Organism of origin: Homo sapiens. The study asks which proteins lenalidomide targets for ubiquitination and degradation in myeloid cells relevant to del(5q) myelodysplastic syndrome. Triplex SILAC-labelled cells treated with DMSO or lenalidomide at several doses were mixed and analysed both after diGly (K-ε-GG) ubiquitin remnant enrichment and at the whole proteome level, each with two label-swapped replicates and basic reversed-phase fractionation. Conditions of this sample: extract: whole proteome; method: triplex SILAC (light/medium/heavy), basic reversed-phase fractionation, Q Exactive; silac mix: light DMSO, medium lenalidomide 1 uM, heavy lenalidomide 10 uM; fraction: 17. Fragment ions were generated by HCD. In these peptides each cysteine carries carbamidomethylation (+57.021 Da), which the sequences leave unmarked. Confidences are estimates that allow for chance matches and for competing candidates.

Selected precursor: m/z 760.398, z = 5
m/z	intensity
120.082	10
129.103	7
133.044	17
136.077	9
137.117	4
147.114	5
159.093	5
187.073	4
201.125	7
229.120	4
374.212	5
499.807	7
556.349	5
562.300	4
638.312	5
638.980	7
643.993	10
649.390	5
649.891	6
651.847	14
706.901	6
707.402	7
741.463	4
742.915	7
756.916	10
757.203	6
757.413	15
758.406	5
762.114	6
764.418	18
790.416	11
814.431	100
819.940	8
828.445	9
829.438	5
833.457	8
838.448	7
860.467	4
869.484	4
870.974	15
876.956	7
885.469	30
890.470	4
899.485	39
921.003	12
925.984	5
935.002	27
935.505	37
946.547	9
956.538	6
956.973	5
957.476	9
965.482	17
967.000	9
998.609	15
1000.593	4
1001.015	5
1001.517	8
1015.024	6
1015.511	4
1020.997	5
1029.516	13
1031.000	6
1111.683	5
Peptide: RLYELDGLREGPIDLGACNQDDWISAVRPVIEK - very high
Elemental formula: C166H265N47O53S; Calculated monoisotopic mass: 3796.9207 Da; Bond coverage: 17 of 32; Source protein: Ubiquitin carboxyl-terminal hydrolase isozyme L5 (UCHL5, Q9Y5K5); Residues: 174-206; Organism: Homo sapiens
Ion assignments:
y1-H2O	129.10
Imm-C(cam)	133.04
Imm-Y	136.08
y1	147.11
Imm-W	159.09
EG internal	187.07
IS internal	201.13
LD internal	229.12
y9(2+)	499.81
y10(2+)	556.35
b4	562.30
y16(3+)	643.99
y11(2+)	649.39
y11(2+) M+1	649.89
b11(2+)	651.85
y12(2+)	706.90
y12(2+) M+1	707.40
y6	741.46
b13(2+)	756.92
b13(2+) M+1	757.41
y13(2+)	764.42
b6	790.42
b14(2+)	814.43
y14-NH3(2+)	819.94
y14(2+)	828.45
b15(2+)	870.97
y15-NH3(2+)	876.96
y15(2+)	885.47
b16(2+)	899.49
b17(2+)	935.00
b17(2+) M+1	935.51
y16-NH3(2+)	956.97
y16-NH3(2+) M+1	957.48
y16(2+)	965.48
y9	998.61
b18(2+)	1015.02
y18-NH3(2+)	1021.00
y18(2+)	1029.52
y10	1111.68